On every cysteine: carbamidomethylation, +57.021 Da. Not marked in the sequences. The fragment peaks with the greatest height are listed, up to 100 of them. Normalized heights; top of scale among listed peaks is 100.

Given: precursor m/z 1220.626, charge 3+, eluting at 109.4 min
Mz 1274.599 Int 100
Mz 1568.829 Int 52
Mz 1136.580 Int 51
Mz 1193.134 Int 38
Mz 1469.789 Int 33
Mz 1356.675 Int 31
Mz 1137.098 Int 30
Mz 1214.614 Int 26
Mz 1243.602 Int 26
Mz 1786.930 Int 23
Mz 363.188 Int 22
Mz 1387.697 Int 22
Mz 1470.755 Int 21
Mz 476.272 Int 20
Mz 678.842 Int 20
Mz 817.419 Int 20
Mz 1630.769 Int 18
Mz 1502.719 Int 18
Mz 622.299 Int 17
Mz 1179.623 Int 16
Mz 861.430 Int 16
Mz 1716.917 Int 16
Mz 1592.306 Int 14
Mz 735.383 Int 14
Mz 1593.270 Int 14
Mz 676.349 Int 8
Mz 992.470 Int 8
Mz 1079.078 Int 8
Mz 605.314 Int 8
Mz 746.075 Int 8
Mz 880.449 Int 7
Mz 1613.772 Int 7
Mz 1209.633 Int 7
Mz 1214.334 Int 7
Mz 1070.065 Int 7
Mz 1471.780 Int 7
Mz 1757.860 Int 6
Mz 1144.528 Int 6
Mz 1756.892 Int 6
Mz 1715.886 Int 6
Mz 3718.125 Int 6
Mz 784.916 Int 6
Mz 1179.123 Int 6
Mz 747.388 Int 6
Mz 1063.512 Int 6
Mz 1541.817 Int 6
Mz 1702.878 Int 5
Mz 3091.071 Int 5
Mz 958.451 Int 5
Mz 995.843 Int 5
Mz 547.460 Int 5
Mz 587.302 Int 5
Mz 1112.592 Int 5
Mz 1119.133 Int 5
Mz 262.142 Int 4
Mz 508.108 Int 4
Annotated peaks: y2 262.142, y3 363.188, y4 476.272, y5 605.314, y6 676.349, y7 747.388, y8 861.430, y9 992.470, y10 1063.512, y12 1274.599, y13 1387.697, y14 1502.719, y15 1630.769, b8 958.451, b10 1144.528, b11 1243.602, b11²⁺ 622.299, b12 1356.675, b12²⁺ 678.842, b13 1469.789, b13²⁺ 735.383, b14 1568.829, b14²⁺ 784.916, b15 1715.886, b16 1786.930, b19²⁺ 1079.078, b20²⁺ 1136.580, b21²⁺ 1193.134, b29²⁺ 1592.306, b32²⁺ 1756.892, y5-H2O 587.302, y15-NH3 1613.772, y28-NH3²⁺ 1541.817, b19-H2O²⁺ 1070.065, p-NH3³⁺ 1214.614
Rank 1: MLAEDELRDAVLLVFANKQDLPNAMNAAEITDK via the M+1 peak
Conf.: 0.90
Formula: C158H260N42O53S2
Calculated mass: 3657.8382 Da
Intensity explained: 77%
Observed mass: 3658.856 Da (M+1 peak)
Residues whose order the peaks leave open: M1-R8, D9-A10, N17-K18, P22-N23

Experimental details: The biological source of the sample is Homo sapiens. Experimental condition: material: lung tissue; clinical group: lung adenocarcinoma tumor; method: nanoLC-MS/MS, Q Exactive Plus, data-dependent, label-free. Digested with trypsin. Ions fragmented via HCD.